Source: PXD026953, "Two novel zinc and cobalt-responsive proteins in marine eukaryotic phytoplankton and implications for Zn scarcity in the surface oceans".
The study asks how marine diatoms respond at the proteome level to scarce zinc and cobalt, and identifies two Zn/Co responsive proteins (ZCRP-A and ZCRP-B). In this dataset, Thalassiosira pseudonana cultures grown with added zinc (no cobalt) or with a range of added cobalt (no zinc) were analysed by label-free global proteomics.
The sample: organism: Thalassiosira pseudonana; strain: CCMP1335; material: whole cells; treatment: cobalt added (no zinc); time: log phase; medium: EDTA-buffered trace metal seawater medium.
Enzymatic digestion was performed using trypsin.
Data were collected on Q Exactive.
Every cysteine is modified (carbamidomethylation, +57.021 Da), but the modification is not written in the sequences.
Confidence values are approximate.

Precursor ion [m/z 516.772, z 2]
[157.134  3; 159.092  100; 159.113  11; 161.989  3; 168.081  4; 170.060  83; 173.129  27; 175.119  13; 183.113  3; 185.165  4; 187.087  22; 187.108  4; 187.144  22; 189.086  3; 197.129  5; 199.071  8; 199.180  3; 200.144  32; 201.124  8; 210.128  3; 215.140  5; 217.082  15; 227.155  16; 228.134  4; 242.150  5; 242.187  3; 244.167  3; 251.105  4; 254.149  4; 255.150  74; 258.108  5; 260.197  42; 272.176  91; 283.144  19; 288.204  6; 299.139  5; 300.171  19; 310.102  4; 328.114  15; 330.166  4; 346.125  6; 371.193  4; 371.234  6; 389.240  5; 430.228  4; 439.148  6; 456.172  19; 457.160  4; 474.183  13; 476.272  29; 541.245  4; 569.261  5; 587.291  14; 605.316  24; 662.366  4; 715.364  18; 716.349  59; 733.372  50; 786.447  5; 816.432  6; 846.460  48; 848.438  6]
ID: WLQESEIK
Match confidence: very strong
Formula: C47H73N11O15; Monoisotopic mass: 1031.5288 Da; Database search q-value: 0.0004; Protein: Fucoxanthin chl a/c light-harvesting protein, lhcr type (Lhcr1, B8C8Q0)
Peak annotations: y2 260.197, y3 389.240, y4 476.272, y5 605.316, y6 733.372, y7 846.460, b2 300.171, y2-H2O 242.187, y3-H2O 371.234, y6-H2O 715.364, y6-NH3 716.349, a2 272.176, internal-ES-CO 189.086, internal-ES-H2O 199.071, internal-ES 217.082, internal-LQ 242.150, internal-QE 258.108, internal-ESE-H2O 328.114, internal-SEI 330.166, internal-ESE 346.125, internal-LQE 371.193, internal-QESE 474.183, Imm-W 159.092